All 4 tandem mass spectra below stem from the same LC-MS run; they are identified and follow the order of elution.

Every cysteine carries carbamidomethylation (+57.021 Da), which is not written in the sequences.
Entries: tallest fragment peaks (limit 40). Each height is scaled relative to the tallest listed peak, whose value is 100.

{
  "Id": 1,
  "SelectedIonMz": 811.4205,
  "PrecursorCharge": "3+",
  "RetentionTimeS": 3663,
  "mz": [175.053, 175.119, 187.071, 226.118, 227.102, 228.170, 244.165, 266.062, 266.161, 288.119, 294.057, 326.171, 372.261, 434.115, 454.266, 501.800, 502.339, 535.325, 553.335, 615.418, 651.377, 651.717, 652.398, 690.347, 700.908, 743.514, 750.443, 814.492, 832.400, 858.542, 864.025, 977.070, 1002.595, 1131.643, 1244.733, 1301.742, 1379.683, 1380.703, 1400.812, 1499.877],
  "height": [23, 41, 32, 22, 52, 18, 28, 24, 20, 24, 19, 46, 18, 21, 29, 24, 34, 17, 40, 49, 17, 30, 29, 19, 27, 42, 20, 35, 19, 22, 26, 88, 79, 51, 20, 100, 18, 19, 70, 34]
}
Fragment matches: 175.119 [y1] | 502.339 [y4] | 615.418 [y5] | 743.514 [y6] | 372.261 [y6^2+] | 858.542 [y7] | 1002.595 [y9] | 501.800 [y9^2+] | 1131.643 [y10] | 1244.733 [y11] | 1301.742 [y12] | 651.377 [y12^2+] | 1400.812 [y13] | 700.908 [y13^2+] | 187.071 [b2] | 288.119 [b3] | 227.102 [PE internal] | 228.170 [VK internal] | 326.171 [PEV internal] | 454.266 [PEVK internal]
Candidate: ADTCPEVKMVGLEGSDKLTILR
Confidence: 99%
Not ruled out: nothing close
Formula: C103H178N28O35S2; Error: -2.2 ppm; Organism: Homo sapiens; Observed mass: 2431.240 Da; Stretches of unproven order: A1-D2, C4-M9, G14-S15, T19-L21

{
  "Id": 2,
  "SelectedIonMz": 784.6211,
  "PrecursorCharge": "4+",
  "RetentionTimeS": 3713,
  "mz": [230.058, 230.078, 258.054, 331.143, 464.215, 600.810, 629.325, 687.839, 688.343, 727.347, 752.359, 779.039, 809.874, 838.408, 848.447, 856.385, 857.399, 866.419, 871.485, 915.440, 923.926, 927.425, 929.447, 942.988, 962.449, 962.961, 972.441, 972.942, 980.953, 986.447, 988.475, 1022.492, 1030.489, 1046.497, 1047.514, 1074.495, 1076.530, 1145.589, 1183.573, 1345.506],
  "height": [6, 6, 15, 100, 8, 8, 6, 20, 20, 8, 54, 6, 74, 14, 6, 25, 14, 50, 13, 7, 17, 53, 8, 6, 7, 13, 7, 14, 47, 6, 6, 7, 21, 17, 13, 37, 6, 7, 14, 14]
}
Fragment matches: 600.810 [y10^2+] | 687.839 [y12^2+] | 752.359 [y13^2+] | 809.874 [y14^2+] | 866.419 [y15^2+] | 923.926 [y16^2+] | 980.953 [y17^2+] | 1030.489 [y18^2+] | 1183.573 [y10-17] | 857.399 [y15-18^2+] | 972.441 [y17-17^2+] | 230.078 [ND internal] | 688.343 [y12^2+ isotope] | 972.942 [y17-17^2+ isotope]
Candidate: SLEQAAEEAFVNDIDESSPGTEWERVAR
Confidence: 90%
Not ruled out: nothing close
Formula: C133H203N37O51; Error: +4.0 ppm; Organism: Homo sapiens; Observed mass: 3134.455 Da; Stretches of unproven order: S1-F10, P19-R28

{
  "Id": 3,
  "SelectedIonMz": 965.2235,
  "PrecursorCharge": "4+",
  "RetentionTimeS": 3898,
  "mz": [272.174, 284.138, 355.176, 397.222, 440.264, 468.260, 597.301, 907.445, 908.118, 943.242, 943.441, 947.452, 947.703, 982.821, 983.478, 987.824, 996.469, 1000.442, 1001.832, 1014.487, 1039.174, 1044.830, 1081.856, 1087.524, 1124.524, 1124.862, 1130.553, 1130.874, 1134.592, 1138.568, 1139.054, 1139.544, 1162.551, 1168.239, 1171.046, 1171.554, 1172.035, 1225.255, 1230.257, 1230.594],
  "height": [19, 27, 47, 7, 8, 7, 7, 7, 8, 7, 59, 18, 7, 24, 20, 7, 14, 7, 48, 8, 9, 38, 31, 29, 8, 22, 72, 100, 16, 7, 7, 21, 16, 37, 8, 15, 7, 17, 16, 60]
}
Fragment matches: 907.445 [y21^3+] | 982.821 [y23^3+] | 1001.832 [y24^3+] | 1044.830 [y25^3+] | 1087.524 [y26^3+] | 1130.553 [y27^3+] | 1168.239 [y28^3+] | 1230.257 [y29^3+] | 355.176 [b3] | 468.260 [b4] | 597.301 [b5] | 1172.035 [b19-18^2+] | 440.264 [a4] | 397.222 [PWI internal] | 1230.594 [y29^3+ isotope]
Candidate: APWIEQEGPEYWDRNTQIFKTNTQTYRESLR as its M+1 isotope
Confidence: 85%
Not ruled out: nothing close
Formula: C172H254N48O54; Observed mass: 3856.865 Da (M+1 peak); Stretches of unproven order: A1-P2, P9-E10, Y11-R31

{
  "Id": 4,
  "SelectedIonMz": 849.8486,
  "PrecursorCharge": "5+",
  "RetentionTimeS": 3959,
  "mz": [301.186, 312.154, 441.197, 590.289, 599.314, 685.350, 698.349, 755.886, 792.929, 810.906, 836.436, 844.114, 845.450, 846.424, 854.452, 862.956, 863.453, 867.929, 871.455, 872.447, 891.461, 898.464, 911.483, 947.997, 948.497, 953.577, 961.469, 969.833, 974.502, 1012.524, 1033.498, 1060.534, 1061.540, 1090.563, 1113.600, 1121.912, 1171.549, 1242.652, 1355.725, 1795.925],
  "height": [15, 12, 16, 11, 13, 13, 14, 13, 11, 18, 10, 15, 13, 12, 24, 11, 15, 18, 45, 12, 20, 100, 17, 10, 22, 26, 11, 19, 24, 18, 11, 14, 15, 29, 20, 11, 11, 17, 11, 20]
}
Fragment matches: 301.186 [y3] | 953.577 [y9] | 1113.600 [y10] | 1242.652 [y11] | 1355.725 [y12] | 1795.925 [y16] | 898.464 [y16^2+] | 599.314 [y16^3+] | 947.997 [y17^2+] | 1012.524 [y18^2+] | 969.833 [y27^3+] | 911.483 [b9] | 862.956 [b17^2+] | 854.452 [b17-17^2+] | 312.154 [VPD internal] | 441.197 [EVPD internal] | 863.453 [b17^2+ isotope] | 948.497 [y17^2+ isotope]
Candidate: KGDVDVSLPKLEGDLTGPSVDVEVPDVELECPDAKLKGPK
Confidence: 90%
Not ruled out: nothing close
Formula: C185H306N46O65S; Error: +6.9 ppm; Organism: Homo sapiens; Observed mass: 4244.207 Da; Stretches of unproven order: K1-P9, K10-G13, D14-G17, P18-V22, P25-E28, P32-K37, G38-K40

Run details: The sample was obtained from Homo sapiens. Proteomic study of a single rheumatoid arthritis patient with inadequate response to DMARDs, sampled before and after 4 months of IL6 receptor inhibition with tocilizumab. Five leukocyte populations (CD14, CD4, CD8, CD19, CD56) were isolated by positive enrichment and profiled, with three replicate runs per population and time point. Leukocyte subsets isolated from blood by positive magnetic enrichment of CD14, CD4, CD8, CD19 and CD56; quantitative proteome analysis by LC-MS/MS on a Q Exactive. Precursors were fragmented using HCD.